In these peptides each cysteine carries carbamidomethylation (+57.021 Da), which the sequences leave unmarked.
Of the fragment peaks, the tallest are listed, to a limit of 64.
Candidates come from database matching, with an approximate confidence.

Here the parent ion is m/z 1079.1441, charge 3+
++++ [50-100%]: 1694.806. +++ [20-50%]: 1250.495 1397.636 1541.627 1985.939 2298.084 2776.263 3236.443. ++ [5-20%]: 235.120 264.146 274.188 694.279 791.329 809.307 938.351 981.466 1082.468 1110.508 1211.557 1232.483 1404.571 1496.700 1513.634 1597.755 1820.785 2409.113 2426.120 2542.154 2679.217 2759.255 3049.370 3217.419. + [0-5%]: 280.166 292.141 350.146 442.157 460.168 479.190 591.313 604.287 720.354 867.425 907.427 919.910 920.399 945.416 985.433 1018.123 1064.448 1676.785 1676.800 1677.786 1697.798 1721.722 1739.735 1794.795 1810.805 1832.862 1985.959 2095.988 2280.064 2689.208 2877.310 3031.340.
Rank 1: ADGDTPHDEPSQPGHPTVWTENFETSEVR
Confidence: firm, 99%
Modifications: none; Monoisotopic mass: 3234.4126 Da; Explained intensity: 83%; Cleavages seen: 20 of 28; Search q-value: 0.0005
Fragment ions: 274.188 -> y2 +VR, 591.313 -> y5 +TSE, 720.354 -> y6 +E, 867.425 -> y7 +F, 981.466 -> y8 +N, 1110.508 -> y9 +E, 1211.557 -> y10 +T, 1397.636 -> y11 +W, 1496.700 -> y12 +V, 1597.755 -> y13 +T, 1694.806 -> y14 +P, 1985.939 -> y17 +PGH, 2298.084 -> y20 +PSQ, 2542.154 -> y22 +DE, 2679.217 -> y23 +H, 2776.263 -> y24 +P, 2877.310 -> y25 +T, 3049.370 -> y27 +GD, 460.168 -> b5, 694.279 -> b7 +PH, 809.307 -> b8 +D, 938.351 -> b9 +E, 1250.495 -> b12 +PSQ, 1404.571 -> b14 +PG, 1541.627 -> b15 +H, 1739.735 -> b17 +PT, 919.910 -> b18++ +V, 1676.785 -> y14-H2O, 1677.786 -> y14-NH3, 907.427 -> y15-H2O++, 2095.988 -> y18-H2O, 2280.064 -> y20-H2O, 2409.113 -> y21-H2O, 2759.255 -> y24-NH3, 3031.340 -> y27-H2O, 442.157 -> b5-H2O, 1232.483 -> b12-H2O, 1721.722 -> b17-H2O, 1820.785 -> b18-H2O, 1513.634 -> a15, 235.120 -> int. PH, 292.141 -> int. PGH, 350.146 -> int. PHD, 479.190 -> int. PHDE, 604.287 -> int. PSQPGH

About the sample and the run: Sample origin: Streptomyces rimosus subsp. rimosus. Experimental condition: material: cells. Proteins were subjected to digestion with trypsin. Instrument = Q Exactive HF. Processing: isotope clusters collapsed and converted to charge 1; other peaks left as measured.